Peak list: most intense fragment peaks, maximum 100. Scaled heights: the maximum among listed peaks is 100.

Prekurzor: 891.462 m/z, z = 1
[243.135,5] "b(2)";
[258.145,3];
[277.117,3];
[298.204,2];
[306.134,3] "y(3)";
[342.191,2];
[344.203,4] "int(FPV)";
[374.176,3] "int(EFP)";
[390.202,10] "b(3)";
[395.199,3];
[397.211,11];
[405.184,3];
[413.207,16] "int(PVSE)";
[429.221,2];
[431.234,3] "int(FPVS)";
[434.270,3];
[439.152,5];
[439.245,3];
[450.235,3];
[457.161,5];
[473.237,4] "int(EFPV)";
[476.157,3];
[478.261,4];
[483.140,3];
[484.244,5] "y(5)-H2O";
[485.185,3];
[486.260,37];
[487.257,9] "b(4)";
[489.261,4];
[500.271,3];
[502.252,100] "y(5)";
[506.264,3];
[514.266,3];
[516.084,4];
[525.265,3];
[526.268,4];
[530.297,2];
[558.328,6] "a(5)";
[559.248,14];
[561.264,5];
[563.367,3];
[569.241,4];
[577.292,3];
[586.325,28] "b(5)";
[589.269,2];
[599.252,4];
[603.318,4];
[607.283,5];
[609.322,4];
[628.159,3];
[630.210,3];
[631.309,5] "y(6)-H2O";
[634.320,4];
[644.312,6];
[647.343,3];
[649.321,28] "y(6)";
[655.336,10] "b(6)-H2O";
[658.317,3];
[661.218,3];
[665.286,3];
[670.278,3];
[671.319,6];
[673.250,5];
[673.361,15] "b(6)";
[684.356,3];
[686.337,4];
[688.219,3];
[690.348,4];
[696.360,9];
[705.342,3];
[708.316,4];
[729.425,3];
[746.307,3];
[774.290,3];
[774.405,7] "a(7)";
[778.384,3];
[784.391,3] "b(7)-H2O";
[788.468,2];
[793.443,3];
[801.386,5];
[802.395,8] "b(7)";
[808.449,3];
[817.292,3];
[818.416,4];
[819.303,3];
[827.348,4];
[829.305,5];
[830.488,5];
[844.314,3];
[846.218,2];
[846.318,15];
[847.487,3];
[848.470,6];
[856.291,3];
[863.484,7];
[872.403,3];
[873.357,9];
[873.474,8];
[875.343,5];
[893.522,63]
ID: IEFPVSEA
Assignment confidence: 99%
Also possible: none close
Mods: none
Formula: C41H62N8O14
Calculated monoisotopic mass: 890.4385 Da
Protein: Integrin beta-3 (ITGB3, P05106)
Protein's organism: Homo sapiens
Precursor neutral mass: 890.455 Da
Order not fixed by the main ion series: I1-E2

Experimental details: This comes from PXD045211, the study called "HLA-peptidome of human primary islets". The sample originates from Homo sapiens. Sample conditions: material: pancreatic islets; clinical group: non-diabetic donor; treatment: none (untreated); extract: HLA class I-bound peptides (W6/32 immunoprecipitation). Measurement was carried out with no protease digestion. Mass spectrometer used: timsTOF SCP.